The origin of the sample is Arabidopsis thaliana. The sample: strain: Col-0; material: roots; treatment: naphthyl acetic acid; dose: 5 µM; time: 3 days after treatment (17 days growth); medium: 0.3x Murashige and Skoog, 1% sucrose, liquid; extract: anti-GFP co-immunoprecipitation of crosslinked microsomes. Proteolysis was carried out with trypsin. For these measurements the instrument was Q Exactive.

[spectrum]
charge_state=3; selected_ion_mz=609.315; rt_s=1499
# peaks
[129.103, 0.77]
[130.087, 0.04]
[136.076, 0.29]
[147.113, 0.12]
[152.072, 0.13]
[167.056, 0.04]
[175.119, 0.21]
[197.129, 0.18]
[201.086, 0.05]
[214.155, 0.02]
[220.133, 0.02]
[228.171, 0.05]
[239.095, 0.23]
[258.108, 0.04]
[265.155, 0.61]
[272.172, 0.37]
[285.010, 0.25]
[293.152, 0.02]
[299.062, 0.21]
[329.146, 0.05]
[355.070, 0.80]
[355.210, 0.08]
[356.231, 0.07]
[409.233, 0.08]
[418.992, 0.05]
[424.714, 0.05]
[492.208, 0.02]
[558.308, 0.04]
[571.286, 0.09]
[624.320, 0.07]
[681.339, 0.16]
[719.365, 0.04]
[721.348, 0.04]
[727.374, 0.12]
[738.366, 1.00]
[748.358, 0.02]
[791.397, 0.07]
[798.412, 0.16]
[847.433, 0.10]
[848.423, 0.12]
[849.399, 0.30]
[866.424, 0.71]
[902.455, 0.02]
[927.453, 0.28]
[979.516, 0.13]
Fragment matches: y1+ 175.119; y2+ 272.172; y3+ 409.233; y5+ 624.320; y6+ 681.339; y7+ 738.366; y8+ 866.424; y9+ 979.516; b2+ 228.171; b3+ 356.231; b7+ 847.433; y8-NH3+ 849.399; y8-H2O++ 424.714; int. AE 201.086; int. EQ 258.108; int. AEQ 329.146; int. QYAE 492.208; imm. Y 136.076
Peptide matches: {"VKQYAEQIQGGSQHPR": 0.99}
Mods: none
Monoisotopic mass: 1824.9231 Da
Matched intensity: 45%
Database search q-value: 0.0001
Neutral mass: 1824.923 Da
Stretches of unproven order: V1-K2, Y4-Q7, S12-Q13